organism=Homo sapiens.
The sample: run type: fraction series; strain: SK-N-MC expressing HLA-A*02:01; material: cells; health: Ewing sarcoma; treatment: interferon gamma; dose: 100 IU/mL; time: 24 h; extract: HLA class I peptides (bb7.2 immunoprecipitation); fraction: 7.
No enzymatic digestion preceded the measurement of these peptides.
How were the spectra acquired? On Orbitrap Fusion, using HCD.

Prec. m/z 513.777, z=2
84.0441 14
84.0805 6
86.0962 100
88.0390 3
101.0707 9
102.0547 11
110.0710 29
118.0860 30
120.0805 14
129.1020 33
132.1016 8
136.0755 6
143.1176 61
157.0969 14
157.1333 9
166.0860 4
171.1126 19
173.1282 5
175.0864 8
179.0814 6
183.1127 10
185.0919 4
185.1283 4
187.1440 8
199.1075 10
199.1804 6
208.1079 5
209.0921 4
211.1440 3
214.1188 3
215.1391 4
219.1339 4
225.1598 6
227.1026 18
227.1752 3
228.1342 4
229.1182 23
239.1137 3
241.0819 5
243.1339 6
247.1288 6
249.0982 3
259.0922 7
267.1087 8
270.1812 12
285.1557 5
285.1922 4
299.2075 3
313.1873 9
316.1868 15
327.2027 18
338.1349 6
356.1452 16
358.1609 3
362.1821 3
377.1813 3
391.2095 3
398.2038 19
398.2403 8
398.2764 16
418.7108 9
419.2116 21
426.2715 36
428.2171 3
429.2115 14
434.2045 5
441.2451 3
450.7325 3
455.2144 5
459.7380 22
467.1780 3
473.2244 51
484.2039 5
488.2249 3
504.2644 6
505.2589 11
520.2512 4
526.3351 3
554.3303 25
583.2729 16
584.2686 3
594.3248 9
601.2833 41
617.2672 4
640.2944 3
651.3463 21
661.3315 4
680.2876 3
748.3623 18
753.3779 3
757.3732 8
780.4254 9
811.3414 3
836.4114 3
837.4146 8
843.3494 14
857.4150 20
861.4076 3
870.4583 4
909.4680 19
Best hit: GVIGVQPEEV
How sure: near certain
Modified residues: none
Monoisotopic mass: 1025.5393 Da
Matched intensity: 61%
Assigned peaks:
- imm. E-H2O, 84.0441
- imm. L/I, 86.0962
- imm. Q, 101.0707
- imm. E, 102.0547
- y1, 118.0860
- a2, 129.1020
- internal IG-CO, 143.1176
- b2, 157.0969
- internal IG, 171.1126
- internal PE-CO, 199.1075
- internal PE-H2O, 209.0921
- internal PE, 227.1026
- internal VQ, 228.1342
- y2-H2O, 229.1182
- internal EE-H2O, 241.0819
- y2, 247.1288
- internal EE, 259.0922
- b3, 270.1812
- internal GVQ, 285.1557
- a4, 299.2075
- b4, 327.2027
- internal PEE-H2O, 338.1349
- internal PEE, 356.1452
- y3-H2O, 358.1609
- internal IGVQ, 398.2403
- a5, 398.2764
- b5, 426.2715
- y4-H2O, 455.2144
- y4, 473.2244
- internal QPEE, 484.2039
- prec-NH3++, 505.2589
- a6, 526.3351
- b6, 554.3303
- y5-H2O, 583.2729
- y5, 601.2833
- y7, 757.3732
- b8, 780.4254
- y8, 870.4583
- b9, 909.4680